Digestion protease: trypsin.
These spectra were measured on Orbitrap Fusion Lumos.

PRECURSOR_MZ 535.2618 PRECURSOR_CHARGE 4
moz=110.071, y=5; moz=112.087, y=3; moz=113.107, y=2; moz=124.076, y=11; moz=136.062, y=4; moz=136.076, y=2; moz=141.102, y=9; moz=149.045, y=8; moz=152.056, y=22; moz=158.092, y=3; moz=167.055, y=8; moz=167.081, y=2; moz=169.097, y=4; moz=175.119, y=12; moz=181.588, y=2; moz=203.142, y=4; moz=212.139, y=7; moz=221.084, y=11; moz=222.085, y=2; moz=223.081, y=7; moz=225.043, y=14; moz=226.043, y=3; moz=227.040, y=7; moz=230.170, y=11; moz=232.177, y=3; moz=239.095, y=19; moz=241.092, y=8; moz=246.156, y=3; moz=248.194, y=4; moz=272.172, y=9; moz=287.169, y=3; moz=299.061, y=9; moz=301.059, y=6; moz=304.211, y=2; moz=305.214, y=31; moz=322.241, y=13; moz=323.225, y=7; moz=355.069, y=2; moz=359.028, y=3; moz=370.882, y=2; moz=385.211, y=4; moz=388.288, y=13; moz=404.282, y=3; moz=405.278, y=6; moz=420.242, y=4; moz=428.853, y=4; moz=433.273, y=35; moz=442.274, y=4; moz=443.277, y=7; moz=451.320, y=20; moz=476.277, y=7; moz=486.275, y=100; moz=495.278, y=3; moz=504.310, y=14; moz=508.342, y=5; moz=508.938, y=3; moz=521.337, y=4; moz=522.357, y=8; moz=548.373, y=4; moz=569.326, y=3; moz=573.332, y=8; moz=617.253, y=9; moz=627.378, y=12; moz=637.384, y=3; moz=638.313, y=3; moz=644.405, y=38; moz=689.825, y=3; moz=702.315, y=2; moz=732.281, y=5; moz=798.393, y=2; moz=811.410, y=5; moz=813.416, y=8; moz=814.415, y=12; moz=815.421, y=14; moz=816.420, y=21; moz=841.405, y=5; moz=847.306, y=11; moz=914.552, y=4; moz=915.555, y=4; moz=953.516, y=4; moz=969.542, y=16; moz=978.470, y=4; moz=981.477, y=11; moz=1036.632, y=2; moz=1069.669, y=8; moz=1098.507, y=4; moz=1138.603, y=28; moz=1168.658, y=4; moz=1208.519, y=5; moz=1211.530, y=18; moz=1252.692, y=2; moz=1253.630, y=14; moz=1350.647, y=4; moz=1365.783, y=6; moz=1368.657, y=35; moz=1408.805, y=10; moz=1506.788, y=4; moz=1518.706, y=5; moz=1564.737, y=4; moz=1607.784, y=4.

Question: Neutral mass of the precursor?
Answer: M = (m/z − 1.00728) × 4 = 2137.018 Da.

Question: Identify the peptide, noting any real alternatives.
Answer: (tmtpro)-QAS(ph)VDDSREEDK(tmtpro)A 0.99

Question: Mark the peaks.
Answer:
  522.357 y2
  637.384 y3
  1138.603 y7
  1253.630 y8
  1368.657 y9
  433.273 b1
  504.310 b2
  1350.647 y9-H2O
  1607.784 y12-H3PO4
  573.332 b3-H3PO4
  1518.706 b11-H3PO4
  405.278 a1
  112.087 imm(R-NH3)
  305.214 intact tag

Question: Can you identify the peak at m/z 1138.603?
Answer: At m/z 1138.603: y7, corresponding to the last 7 residues (SREEDKA), charge 1+.

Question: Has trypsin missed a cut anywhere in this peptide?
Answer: Count: 2. Location: after R8 and K12.

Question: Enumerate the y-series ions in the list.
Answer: y2, y3, y7, y8 and y9.

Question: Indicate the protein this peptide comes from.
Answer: Protein phosphatase Slingshot homolog 3 (Ssh3, Q8K330), residues 637 to 649.